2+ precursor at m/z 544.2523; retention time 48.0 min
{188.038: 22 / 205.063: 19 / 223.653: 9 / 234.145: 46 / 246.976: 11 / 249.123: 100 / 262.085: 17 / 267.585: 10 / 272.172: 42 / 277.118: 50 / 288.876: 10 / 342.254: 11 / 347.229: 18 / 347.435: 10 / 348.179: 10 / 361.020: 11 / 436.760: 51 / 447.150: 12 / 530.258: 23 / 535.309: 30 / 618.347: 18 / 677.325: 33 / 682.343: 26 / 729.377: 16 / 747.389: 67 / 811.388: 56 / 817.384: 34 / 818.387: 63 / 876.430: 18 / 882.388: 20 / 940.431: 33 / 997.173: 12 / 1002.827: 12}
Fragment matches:
234.145  y2
347.229  y3
535.309  y5
682.343  y6
811.388  y7
940.431  y8
277.118  b2
618.347  y6-CH4SO
747.389  y7-CH4SO
876.430  y8-CH4SO
249.123  a2
Peptide call: FEEM(ox)STLSK
Est. probability: 99%
Other contenders: -
Elemental formula: C46H74N10O18S
Monoisotopic mass: 1086.4903 Da
Mass error: -0.3 ppm
Share of listed intensity explained: 50%
Backbone bonds with an ion: 6 of 8
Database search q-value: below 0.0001
Neutral mass: 1086.490 Da
Order not fixed by the main ion series: S5-T6, S8-K9

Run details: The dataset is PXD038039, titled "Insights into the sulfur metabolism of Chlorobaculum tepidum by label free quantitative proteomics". Taxon: Chlorobaculum tepidum TLS. Experimental condition: material: whole cell lysate; time: 40 hours post incubation. The digest was prepared with trypsin. Fragmentation technique: HCD.